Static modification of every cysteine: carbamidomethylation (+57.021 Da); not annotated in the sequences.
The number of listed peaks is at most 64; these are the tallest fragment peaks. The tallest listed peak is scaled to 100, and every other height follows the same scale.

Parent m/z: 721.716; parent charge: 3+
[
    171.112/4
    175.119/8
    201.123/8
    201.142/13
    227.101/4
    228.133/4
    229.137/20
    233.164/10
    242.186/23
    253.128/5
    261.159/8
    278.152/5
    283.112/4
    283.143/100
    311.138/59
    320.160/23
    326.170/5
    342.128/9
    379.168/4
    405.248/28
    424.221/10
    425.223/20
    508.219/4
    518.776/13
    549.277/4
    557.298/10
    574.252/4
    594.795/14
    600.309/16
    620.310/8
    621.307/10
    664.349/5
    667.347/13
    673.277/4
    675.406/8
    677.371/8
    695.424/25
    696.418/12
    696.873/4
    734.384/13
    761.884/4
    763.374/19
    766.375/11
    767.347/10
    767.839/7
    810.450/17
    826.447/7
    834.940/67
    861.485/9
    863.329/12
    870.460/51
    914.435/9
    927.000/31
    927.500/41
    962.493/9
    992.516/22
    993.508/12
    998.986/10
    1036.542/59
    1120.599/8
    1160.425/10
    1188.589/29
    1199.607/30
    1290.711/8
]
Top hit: YFIAPSGHGLKPLDIEFMK (almost certain, 99%)
PTMs: none
Monoisotopic mass: 2162.1234 Da
Backbone bonds with an ion: 9 of 18
Protein match: Septin-7 (SEPTIN7, Q16181)
Protein positions: 163-181
Taxon: Homo sapiens
Neutral mass: 2162.126 Da
Order taken from the database: Y1-F2, P5-H8, G9-L10, P12-D14, I15-E16, M18-K19
Peaks accounted for:
[
    171.112/4 unassigned
    175.119/8 unassigned
    201.123/8 unassigned
    201.142/13 unassigned
    227.101/4 unassigned
    228.133/4 unassigned
    229.137/20 unassigned
    233.164/10 unassigned
    242.186/23 unassigned
    253.128/5 unassigned
    261.159/8 unassigned
    278.152/5 y2
    283.112/4 unassigned
    283.143/100 a2
    311.138/59 b2
    320.160/23 unassigned
    326.170/5 int. PLD
    342.128/9 unassigned
    379.168/4 int. PSGH
    405.248/28 unassigned
    424.221/10 b3
    425.223/20 y3
    508.219/4 unassigned
    518.776/13 unassigned
    549.277/4 int. PSGHGL
    557.298/10 unassigned
    574.252/4 unassigned
    594.795/14 unassigned
    600.309/16 unassigned
    620.310/8 unassigned
    621.307/10 unassigned
    664.349/5 unassigned
    667.347/13 y5
    673.277/4 unassigned
    675.406/8 unassigned
    677.371/8 unassigned
    695.424/25 unassigned
    696.418/12 unassigned
    696.873/4 unassigned
    734.384/13 y13-NH3++
    761.884/4 unassigned
    763.374/19 unassigned
    766.375/11 unassigned
    767.347/10 unassigned
    767.839/7 unassigned
    810.450/17 unassigned
    826.447/7 unassigned
    834.940/67 y15++
    861.485/9 unassigned
    863.329/12 unassigned
    870.460/51 y16++
    914.435/9 unassigned
    927.000/31 y17++
    927.500/41 y17++ iso1
    962.493/9 unassigned
    992.516/22 y8
    993.508/12 unassigned
    998.986/10 unassigned
    1036.542/59 unassigned
    1120.599/8 y9
    1160.425/10 unassigned
    1188.589/29 unassigned
    1199.607/30 unassigned
    1290.711/8 y11
]

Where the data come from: The sample comes from Homo sapiens. Conditions of this sample: strain: K562; treatment: none (nuclear proteome); extract: nuclear extract, FASP digest; method: label-free, SAX fractionation; fraction: SAX pH 4. The experiment used HCD for fragmentation.